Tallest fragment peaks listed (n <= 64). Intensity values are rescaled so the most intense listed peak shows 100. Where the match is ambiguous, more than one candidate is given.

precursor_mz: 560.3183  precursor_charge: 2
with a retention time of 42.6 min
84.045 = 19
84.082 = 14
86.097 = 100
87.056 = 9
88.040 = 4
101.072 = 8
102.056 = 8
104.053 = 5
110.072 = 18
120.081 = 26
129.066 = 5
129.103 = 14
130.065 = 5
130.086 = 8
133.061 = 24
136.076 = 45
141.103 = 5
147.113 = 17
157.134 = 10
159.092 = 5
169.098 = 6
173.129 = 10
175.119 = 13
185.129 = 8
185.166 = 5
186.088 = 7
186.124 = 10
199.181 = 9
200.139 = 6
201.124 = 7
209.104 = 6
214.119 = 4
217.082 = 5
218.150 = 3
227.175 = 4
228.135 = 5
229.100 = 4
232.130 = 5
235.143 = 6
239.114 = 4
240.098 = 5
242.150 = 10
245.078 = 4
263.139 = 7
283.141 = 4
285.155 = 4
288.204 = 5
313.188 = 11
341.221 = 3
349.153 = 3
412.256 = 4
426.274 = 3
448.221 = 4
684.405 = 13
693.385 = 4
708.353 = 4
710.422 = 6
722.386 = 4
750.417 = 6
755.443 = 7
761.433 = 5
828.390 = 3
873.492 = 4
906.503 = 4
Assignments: 175.119 y_1, 288.204 y_2, 684.405 y_6, 755.443 y_7, 228.135 b_2, 87.056 a_1, 200.139 a_2, 84.045 imm. E-H2O, 86.097 imm. L/I, 102.056 imm. E, 110.072 imm. H
Rank 1: NLHAPAEVLR
Assignment confidence: 0.55
Other contenders: n/a

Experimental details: Protein cleavage by trypsin. The fragments were produced by HCD.